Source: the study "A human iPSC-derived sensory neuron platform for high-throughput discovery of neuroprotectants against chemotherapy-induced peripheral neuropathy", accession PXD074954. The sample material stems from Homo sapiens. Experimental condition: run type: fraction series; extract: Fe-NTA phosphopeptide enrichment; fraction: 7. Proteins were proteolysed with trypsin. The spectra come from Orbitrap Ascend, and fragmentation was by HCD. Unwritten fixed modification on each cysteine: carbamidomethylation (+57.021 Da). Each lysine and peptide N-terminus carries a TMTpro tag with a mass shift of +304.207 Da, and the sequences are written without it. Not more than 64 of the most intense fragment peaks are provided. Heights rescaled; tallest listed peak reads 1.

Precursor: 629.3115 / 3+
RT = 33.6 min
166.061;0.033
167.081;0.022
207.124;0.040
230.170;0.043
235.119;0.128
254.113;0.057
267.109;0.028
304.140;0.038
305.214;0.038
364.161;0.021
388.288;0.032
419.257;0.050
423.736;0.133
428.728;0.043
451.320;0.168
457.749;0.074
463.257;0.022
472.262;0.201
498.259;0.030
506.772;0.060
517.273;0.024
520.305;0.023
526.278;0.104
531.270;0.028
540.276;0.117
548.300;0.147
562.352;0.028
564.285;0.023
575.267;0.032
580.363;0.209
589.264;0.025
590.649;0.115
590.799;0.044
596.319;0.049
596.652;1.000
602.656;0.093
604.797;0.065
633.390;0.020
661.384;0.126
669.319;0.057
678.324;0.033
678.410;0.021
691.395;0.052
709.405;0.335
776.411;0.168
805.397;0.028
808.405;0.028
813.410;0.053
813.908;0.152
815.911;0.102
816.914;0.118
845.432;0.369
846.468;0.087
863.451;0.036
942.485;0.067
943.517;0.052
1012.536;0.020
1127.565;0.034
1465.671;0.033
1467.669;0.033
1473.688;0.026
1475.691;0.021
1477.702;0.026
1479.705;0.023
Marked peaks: 451.320 = y1 +K | 580.363 = y2 +E | 709.405 = y3 +E | 846.468 = y4 +H | 423.736 = y4^2 | 943.517 = y5 +P | 472.262 = y5^2 | 1467.669 = y9 | 419.257 = b1 +N | 548.300 = b2 +E | 661.384 = b3 +L | 776.411 = b4 +D | 589.264 = b7^2 +S[+79.9663]PH | 562.352 = y2-18 | 691.395 = y3-18 | 463.257 = y5-18^2 | 1012.536 = y6-98 | 506.772 = y6-98^2 | 1127.565 = y7-98 | 564.285 = y7-98^2 | 531.270 = b2-17 | 845.432 = b5-98 | 942.485 = b6-98 | 540.276 = b7-98^2 | 604.797 = b8-98^2 | 669.319 = b9-98^2 | 520.305 = a2 | 633.390 = a3 | 596.652 = prec-98^3 | 207.124 = internal PH-28 | 235.119 = internal PH | 267.109 = internal HE | 364.161 = internal PHE | 305.214 = intact tag
Top candidate: NELDS[+79.9663]PHEEK
Estimated probability: 99%
Runners-up: n/a
Modified residues: phosphorylation on S5
Theoretical neutral mass: 1884.9116 Da
Mass error: +0.6 ppm
Explained intensity: 72%
Backbone bonds with an ion: 9 of 9
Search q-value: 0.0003
Source protein: tRNA methyltransferase 10 homolog A (TRMT10A, Q8TBZ6)
Taxon: Homo sapiens
Precursor neutral mass: 1884.913 Da
Stretches of unproven order: none